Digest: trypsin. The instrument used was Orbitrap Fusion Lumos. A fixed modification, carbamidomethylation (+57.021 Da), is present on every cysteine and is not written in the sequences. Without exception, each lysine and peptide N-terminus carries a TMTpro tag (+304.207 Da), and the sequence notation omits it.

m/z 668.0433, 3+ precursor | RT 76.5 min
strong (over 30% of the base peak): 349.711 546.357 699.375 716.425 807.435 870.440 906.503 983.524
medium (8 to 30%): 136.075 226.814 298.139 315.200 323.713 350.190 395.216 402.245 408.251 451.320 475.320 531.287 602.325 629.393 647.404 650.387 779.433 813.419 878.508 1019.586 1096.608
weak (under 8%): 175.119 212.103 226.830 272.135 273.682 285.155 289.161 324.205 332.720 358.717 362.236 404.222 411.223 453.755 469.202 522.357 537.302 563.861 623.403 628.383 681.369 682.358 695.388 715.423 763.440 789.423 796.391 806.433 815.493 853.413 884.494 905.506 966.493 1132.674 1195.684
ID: GIATCVLLGNPAEINR
Est. probability: 99%
Explained intensity: 64%
Cleavages seen: 15 of 15
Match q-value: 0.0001
Measured neutral mass: 2001.108 Da
Matched peaks: 870.440: y8 | 807.435: b5 | 699.375: y6 | 906.503: b6 | 983.524: y9 | 546.357: b3 | 647.404: b4 | 475.320: b2 | 813.419: y7 | 1096.608: y10 | 629.393: b4-18 | 1019.586: b7 | 402.245: y3 | 298.139: int PAE | 350.190: y6^2 | 602.325: y5 | 531.287: y4 | 878.508: a6 | 853.413: y8-17 | 289.161: y2 | 175.119: y1 | 966.493: y9-17 | 789.423: b5-18 | 681.369: y6-18 | 362.236: b1 | 796.391: y7-17 | 272.135: y2-17 | 1195.684: y11 | 212.103: int NP | 285.155: int LGN | 411.223: int PAEI | 1132.674: b8